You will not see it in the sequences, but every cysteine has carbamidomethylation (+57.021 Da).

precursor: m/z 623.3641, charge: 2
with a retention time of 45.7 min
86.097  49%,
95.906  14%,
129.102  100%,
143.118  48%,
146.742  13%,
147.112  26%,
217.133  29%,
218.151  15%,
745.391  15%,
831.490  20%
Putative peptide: GLPFKTEAAIAK
Estimated probability: 90%
PTMs: none
Elemental formula: C58H96N14O16
Monoisotopic mass: 1244.7129 Da
Matched intensity: 78%
Cleavages seen: 3 of 11
Precursor neutral mass: 1244.714 Da
Assigned peaks: y1 = 147.112, y2 = 218.151, y8 = 831.490, y1-H2O = 129.102, a2 = 143.118, imm L/I = 86.097

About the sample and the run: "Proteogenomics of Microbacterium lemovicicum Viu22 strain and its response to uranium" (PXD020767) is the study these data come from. The specimen is from Microbacterium sp. LEw-1055. Experimental condition: strain: Viu22. Protein digestion was performed with trypsin. Recorded on Q Exactive HF.